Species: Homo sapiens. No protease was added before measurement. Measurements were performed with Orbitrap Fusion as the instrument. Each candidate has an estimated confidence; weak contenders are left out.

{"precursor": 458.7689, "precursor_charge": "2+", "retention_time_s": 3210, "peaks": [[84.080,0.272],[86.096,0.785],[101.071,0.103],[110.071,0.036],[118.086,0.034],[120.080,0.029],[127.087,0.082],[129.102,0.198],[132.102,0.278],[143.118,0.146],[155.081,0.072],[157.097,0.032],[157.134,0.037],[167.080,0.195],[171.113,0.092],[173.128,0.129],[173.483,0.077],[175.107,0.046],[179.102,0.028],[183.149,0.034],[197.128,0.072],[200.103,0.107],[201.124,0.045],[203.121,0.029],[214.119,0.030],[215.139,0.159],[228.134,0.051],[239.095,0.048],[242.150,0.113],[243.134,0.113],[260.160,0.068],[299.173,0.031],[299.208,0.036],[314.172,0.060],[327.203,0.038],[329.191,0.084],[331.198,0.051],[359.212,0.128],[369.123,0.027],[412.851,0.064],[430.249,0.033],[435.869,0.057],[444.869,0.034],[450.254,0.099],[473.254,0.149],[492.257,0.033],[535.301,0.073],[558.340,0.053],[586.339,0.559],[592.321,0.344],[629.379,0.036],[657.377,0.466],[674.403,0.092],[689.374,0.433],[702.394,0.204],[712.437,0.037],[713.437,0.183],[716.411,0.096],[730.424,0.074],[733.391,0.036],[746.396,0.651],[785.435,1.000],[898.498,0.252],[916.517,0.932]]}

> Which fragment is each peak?
132.102: y(1), 260.160: y(2), 331.198: y(3), 359.212: b(3), 473.254: b(5), 586.339: b(6), 657.377: b(7), 329.191: b(7)++, 785.435: b(8), 242.150: y(2)-H2O, 243.134: y(2)-NH3, 314.172: y(3)-NH3, 558.340: a(6), 629.379: a(7), 450.254: precursor-NH3++, 214.119: internal-VGG, 299.173: internal-GGIA, 327.203: internal-VGGI, 84.080: immonium K-NH3, 86.096: immonium L/I, 101.071: immonium Q

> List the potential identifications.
{"KMVGGIAQI": "secure"}
Probably mixed in: GLGPGGVRGF, charge 2, m/z 458.75; its peaks: 171.113: b(2), 228.134: b(3), 535.301: y(5), 592.321: y(6), 689.374: y(7), 746.396: y(8)